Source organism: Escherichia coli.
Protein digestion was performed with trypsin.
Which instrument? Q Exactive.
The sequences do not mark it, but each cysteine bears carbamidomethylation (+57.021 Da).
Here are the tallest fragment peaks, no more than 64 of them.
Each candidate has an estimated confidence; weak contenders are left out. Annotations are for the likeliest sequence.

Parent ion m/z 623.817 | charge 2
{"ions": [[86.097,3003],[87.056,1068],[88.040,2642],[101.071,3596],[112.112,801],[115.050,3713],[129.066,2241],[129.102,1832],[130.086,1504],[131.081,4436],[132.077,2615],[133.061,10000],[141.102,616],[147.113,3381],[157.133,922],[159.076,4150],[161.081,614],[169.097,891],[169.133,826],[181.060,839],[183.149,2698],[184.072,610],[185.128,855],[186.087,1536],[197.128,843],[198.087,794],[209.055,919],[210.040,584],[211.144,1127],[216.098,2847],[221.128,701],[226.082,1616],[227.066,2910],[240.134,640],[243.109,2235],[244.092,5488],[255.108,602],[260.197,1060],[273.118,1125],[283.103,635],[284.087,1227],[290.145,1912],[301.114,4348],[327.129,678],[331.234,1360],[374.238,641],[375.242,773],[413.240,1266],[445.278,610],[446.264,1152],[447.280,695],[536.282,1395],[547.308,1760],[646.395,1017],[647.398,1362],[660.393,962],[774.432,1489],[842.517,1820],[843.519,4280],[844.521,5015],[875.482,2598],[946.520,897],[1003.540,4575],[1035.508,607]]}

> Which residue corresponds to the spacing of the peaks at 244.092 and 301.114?
The gap amounts to 57.022; the matching residue is glycine (G) at residue mass 57.021.

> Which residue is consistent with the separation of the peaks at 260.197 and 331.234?
The distance between the peaks is 71.037, which fits the residue mass of alanine (A), 71.037.

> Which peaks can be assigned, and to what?
147.113 (y1 +K), 260.197 (y2 +L), 331.234 (y3 +A), 446.264 (y4 +D), 547.308 (y5 +T), 660.393 (y6 +L), 774.432 (y7 +N), 875.482 (y8 +T), 946.520 (y9 +A), 1003.540 (y10 +G), 244.092 (b2 +DQ), 301.114 (b3 +G), 129.102 (y1-H2O), 130.086 (y1-NH3), 226.082 (b2-H2O), 227.066 (b2-NH3), 283.103 (b3-H2O), 284.087 (b3-NH3), 88.040 (a1), 216.098 (a2), 273.118 (a3), 86.097 (immonium L/I), 87.056 (immonium N), 101.071 (immonium Q)

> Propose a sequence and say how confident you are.
DQGATNLTDALK [0.99]